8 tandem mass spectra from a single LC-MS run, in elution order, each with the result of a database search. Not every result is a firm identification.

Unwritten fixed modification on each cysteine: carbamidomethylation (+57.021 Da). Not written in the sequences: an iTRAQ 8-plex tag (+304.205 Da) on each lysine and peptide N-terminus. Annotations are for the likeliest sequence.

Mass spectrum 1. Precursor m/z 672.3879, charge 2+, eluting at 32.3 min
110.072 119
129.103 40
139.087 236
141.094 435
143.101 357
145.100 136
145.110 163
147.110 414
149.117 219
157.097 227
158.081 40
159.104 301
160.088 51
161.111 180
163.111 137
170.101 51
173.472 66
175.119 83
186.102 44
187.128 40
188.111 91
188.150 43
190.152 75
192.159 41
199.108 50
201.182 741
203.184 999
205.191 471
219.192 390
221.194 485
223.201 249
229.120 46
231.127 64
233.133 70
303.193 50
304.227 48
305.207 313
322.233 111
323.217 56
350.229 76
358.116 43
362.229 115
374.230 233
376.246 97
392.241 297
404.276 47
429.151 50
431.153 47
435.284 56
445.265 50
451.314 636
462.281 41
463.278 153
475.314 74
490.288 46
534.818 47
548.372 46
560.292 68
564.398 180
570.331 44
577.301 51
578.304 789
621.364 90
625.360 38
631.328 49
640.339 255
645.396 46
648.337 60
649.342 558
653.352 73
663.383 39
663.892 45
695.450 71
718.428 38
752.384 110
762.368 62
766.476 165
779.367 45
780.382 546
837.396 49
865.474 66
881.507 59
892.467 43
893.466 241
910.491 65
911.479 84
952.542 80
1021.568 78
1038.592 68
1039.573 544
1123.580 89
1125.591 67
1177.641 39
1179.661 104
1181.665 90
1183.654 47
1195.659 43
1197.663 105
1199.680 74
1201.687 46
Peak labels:
451.314: y1
564.398: y2
766.476: y4
881.507: y5
952.542: y6
392.241: b1
463.278: b2
578.304: b3
649.342: b4
780.382: b5
893.466: b6
445.265: b2-H2O
560.292: b3-H2O
631.328: b4-H2O
762.368: b5-H2O
435.284: a2
752.384: a5
865.474: a6
663.383: prec-H2O++
Putative peptide: SADAMLK
Probability: 99%
Mass error: -9.5 ppm
Matched intensity: 27%

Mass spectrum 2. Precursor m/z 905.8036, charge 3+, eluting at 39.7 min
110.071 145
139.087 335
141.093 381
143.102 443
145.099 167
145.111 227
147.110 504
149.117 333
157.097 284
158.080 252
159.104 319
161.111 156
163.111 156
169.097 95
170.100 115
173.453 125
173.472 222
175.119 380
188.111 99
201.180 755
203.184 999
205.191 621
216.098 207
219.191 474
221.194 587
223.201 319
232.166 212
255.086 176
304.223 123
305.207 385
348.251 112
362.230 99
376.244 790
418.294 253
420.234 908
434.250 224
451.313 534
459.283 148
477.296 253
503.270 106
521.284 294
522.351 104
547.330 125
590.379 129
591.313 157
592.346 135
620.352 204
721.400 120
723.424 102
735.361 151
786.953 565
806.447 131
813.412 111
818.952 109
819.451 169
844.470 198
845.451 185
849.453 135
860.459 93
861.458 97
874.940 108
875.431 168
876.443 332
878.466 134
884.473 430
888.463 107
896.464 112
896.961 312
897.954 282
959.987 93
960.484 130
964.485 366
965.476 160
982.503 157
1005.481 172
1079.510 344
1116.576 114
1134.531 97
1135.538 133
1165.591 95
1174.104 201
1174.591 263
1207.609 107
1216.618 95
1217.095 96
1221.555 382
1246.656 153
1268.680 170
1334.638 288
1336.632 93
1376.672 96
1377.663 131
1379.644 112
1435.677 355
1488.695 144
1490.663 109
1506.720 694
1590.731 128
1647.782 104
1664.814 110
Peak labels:
451.313: y1
522.351: y2
818.952: y12++
420.234: b1
521.284: b2
620.352: b3
721.400: b4
849.453: b5
964.485: b6
1079.510: b7
959.987: b15++
786.953: y12-CH4SO++
503.270: b2-H2O
884.473: prec-CH4SO+++
819.451: y12++ isotope
960.484: b15++ isotope
Putative peptide: DTVTQDN[+0.9840]GIRPSSLEQM[+15.9949]AK
Probability: 85%
Mass error: -4.3 ppm
Matched intensity: 19%

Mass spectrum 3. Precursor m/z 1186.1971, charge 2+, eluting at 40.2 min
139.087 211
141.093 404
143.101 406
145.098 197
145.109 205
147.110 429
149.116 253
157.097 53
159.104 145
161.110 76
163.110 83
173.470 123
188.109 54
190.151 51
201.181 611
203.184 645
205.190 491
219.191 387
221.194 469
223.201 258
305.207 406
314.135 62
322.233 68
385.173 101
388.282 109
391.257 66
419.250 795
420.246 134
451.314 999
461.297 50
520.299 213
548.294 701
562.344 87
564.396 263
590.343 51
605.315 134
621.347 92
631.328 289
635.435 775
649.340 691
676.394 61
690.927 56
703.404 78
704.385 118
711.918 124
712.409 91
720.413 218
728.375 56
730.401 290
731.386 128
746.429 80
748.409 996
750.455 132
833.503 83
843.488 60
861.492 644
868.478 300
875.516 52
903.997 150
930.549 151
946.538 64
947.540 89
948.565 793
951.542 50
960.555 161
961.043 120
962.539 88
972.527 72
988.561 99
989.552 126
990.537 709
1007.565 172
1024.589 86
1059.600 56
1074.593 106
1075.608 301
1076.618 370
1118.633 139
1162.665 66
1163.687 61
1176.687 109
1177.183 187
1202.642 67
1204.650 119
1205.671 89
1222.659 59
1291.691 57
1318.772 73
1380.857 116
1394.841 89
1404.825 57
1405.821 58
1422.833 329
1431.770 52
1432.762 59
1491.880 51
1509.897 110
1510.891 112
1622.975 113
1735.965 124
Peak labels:
451.314: y1
564.396: y2
635.435: y3
750.455: y4
948.565: y6
1380.857: y7
690.927: y7++
1509.897: y8
1622.975: y9
419.250: b1
548.294: b2
649.340: b3
748.409: b4
861.492: b5
990.537: b6
1422.833: b7
711.918: b7++
1735.965: b10
868.478: b10++
903.997: b11++
960.555: b12++
833.503: y5-H2O
930.549: y6-H2O
1491.880: y8-H2O
631.328: b3-H2O
730.401: b4-H2O
731.386: b4-NH3
843.488: b5-H2O
972.527: b6-H2O
1404.825: b7-H2O
1405.821: b7-NH3
703.404: b7-NH3++
951.542: b12-H2O++
391.257: a1
520.299: a2
621.347: a3
720.413: a4
962.539: a6
1394.841: a7
1176.687: prec-H2O++
1177.183: prec-NH3++
314.135: int. PTD
562.344: int. EK
746.429: int. KPTD
1510.891: y8 isotope
Putative peptide: NETVIEKPTDALK via the M+1 peak
Probability: 99%
Matched intensity: 56%

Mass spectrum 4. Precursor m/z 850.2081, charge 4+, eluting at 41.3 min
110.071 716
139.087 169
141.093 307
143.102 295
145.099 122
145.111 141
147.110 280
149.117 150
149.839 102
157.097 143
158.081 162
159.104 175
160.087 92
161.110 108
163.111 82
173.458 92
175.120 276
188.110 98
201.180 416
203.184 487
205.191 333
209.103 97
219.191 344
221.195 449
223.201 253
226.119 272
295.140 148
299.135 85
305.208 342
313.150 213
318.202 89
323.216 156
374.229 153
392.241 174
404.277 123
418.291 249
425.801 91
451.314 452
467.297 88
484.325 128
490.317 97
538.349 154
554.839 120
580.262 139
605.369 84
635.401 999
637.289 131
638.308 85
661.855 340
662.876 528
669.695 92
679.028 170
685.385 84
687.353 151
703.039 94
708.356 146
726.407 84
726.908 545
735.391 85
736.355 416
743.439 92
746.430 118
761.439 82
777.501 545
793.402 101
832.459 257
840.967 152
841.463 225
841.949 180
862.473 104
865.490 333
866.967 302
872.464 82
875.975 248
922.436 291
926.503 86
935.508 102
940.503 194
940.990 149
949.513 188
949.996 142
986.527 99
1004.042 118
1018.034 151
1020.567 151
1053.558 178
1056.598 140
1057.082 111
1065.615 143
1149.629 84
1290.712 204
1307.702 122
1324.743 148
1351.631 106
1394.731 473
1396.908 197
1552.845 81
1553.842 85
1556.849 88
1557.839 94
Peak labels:
451.314: y1
538.349: y2
635.401: y3
318.202: y3++
865.490: y5
1065.615: y7
1290.712: y9
866.967: y13++
418.291: b1
425.801: b2++
490.317: b3++
554.839: b4++
605.369: b5++
1324.743: b6
662.876: b6++
726.908: b7++
832.459: b9++
875.975: b10++
949.513: b11++
1018.034: b12++
679.028: b12+++
1053.558: b13++
746.430: y4-H2O
940.503: b11-H2O++
940.990: b11-NH3++
1307.702: b18-H2O++
295.140: int. PQS-H2O
299.135: int. PNS
313.150: int. PQS
110.071: immonium H
Putative peptide: LKEETDQPNSFHAPQSITEPSK via the M+2 peak
Probability: 99%
Matched intensity: 37%

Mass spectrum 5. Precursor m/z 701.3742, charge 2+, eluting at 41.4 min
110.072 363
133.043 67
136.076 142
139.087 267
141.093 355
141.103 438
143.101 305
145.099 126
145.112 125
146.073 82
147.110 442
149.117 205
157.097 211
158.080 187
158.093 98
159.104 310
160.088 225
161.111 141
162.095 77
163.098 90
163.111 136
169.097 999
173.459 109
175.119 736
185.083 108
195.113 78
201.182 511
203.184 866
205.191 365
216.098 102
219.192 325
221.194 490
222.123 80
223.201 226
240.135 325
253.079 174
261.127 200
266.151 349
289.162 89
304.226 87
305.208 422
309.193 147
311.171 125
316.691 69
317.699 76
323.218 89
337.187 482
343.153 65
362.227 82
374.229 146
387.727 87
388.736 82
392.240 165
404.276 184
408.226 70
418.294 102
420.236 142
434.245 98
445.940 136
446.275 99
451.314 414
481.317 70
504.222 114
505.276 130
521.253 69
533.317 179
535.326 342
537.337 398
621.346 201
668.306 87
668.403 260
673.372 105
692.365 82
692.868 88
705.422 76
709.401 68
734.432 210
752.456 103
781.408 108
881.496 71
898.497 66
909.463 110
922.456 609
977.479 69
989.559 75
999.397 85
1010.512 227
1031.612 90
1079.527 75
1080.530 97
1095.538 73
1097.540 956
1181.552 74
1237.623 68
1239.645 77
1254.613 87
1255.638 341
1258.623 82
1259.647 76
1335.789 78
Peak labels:
175.119: y1
521.253: y4
261.127: y4++
668.306: y5
781.408: y6
909.463: y7
1010.512: y8
392.240: b1
621.346: b3
734.432: b4
881.496: b5
158.093: y1-NH3
504.222: y4-NH3
692.365: prec-H2O++
692.868: prec-NH3++
133.043: immonium C(cam)
Putative peptide: STQLFCSVR
Probability: 80%

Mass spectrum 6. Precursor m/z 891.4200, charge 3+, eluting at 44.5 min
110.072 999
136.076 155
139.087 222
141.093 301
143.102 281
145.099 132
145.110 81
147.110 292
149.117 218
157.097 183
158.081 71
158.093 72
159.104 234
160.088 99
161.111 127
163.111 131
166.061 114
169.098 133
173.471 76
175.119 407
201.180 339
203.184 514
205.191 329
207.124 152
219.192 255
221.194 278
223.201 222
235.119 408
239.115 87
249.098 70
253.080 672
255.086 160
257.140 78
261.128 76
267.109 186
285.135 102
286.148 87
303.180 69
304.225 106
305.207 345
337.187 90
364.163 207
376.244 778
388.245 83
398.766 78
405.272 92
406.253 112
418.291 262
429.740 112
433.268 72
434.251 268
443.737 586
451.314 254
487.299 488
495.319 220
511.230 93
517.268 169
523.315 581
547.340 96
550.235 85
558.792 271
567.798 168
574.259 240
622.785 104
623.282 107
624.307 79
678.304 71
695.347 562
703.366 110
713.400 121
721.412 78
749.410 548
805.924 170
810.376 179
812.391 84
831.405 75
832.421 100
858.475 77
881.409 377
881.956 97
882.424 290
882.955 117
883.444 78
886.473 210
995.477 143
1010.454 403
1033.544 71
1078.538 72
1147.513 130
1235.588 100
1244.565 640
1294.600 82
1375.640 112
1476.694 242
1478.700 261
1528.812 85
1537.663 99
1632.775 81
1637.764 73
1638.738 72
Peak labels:
175.119: y1
624.307: y5
695.347: y6
810.376: y7
881.409: y8
1010.454: y9
1147.513: y10
574.259: y10++
1244.565: y11
622.785: y11++
376.244: b1
523.315: b2
749.410: b4
886.473: b5
443.737: b5++
1033.544: b6
517.268: b6++
567.798: b7++
158.093: y1-NH3
678.304: y12-H2O++
558.792: b7-H2O++
495.319: a2
858.475: a5
364.163: int. PEH
511.230: int. FPEH
110.072: immonium H
136.076: immonium Y
623.282: y11++ isotope
Putative peptide: AFPEHFTYEPHEADATQGYR via the M+2 peak
Probability: 99%
Matched intensity: 41%

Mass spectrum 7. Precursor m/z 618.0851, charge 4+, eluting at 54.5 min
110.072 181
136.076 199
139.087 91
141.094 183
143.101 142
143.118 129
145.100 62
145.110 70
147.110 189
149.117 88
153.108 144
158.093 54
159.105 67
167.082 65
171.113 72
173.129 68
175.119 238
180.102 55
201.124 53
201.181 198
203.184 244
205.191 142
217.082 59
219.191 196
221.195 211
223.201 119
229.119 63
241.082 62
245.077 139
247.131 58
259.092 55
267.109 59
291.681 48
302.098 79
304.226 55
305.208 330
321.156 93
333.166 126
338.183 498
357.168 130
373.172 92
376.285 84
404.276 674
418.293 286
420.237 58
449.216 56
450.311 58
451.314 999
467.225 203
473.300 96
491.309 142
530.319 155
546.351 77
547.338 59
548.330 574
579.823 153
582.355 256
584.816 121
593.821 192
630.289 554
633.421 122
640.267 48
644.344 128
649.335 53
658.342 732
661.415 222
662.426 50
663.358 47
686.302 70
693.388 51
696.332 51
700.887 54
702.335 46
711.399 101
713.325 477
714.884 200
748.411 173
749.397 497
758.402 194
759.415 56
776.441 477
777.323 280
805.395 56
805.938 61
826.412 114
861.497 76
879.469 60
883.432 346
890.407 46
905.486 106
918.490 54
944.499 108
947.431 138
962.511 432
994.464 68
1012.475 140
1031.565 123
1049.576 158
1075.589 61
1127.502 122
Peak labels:
451.314: y1
582.355: y2
291.681: y2++
711.399: y3
418.293: b1
546.351: b2
748.411: b4
861.497: b5
1049.576: b7
593.821: b8++
658.342: b9++
714.884: b10++
758.402: b11++
879.469: b13++
693.388: y3-H2O
1031.565: b7-H2O
584.816: b8-H2O++
649.335: b9-H2O++
749.397: b11-H2O++
805.938: b12-H2O++
467.225: int. SHEI
110.072: immonium H
Putative peptide: IQSDLTSHEISLEEMK via the M+1 peak
Probability: 99%
Matched intensity: 30%

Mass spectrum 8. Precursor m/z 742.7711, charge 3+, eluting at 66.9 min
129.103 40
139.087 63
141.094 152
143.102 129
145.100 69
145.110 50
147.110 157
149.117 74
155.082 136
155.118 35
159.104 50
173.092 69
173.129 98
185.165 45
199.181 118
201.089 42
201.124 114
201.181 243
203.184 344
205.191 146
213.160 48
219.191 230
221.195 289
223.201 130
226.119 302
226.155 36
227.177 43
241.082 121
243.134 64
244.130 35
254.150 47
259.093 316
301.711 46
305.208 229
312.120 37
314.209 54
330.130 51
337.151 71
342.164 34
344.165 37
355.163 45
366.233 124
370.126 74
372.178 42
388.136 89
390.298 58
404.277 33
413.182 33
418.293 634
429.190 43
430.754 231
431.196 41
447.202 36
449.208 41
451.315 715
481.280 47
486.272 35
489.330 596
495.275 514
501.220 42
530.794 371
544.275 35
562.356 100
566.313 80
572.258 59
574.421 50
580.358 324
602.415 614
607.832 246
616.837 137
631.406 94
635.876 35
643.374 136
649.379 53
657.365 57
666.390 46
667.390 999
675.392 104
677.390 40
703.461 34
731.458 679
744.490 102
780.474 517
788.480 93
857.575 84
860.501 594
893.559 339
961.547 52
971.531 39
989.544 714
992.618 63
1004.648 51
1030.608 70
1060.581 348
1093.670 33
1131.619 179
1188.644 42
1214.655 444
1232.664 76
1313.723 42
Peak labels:
451.315: y1
580.358: y2
667.390: y3
780.474: y4
893.559: y5
992.618: y6
1093.670: y7
418.293: b1
489.330: b2
602.415: b3
731.458: b4
860.501: b5
989.544: b6
1060.581: b7
1131.619: b8
1232.664: b9
649.379: y3-H2O
971.531: b6-H2O
1214.655: b9-H2O
1313.723: b10-H2O
390.298: a1
574.421: a3
703.461: a4
961.547: a6
155.082: int. AT-H2O
173.092: int. AT
173.129: int. TV-CO
185.165: int. VL-CO
199.181: int. LI-CO
201.124: int. TV
213.160: int. VL
226.119: int. AAT-H2O
227.177: int. LI
241.082: int. EE-H2O
243.134: int. LE
244.130: int. AAT
259.093: int. EE
312.120: int. EEA-H2O
314.209: int. TVL
330.130: int. EEA
370.126: int. EEE-H2O
372.178: int. LEE
388.136: int. EEE
501.220: int. LEEE
Putative peptide: LALEEEAATVLISEK via the M+2 peak
Probability: 99%
Matched intensity: 63%

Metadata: The sample derives from Sus scrofa domesticus. Experimental condition: run type: fraction series; strain: Duroc x Landrace x Large White crossbred; material: longissimus dorsi skeletal muscle; multiplexed diets: control (1.31% lysine), lysine deficiency (0.83% lysine), lysine rescue, pooled reference; fraction: 10. Peptides were generated by digestion with trypsin. The fragmentation method was HCD, and the measurements were made on Orbitrap Fusion.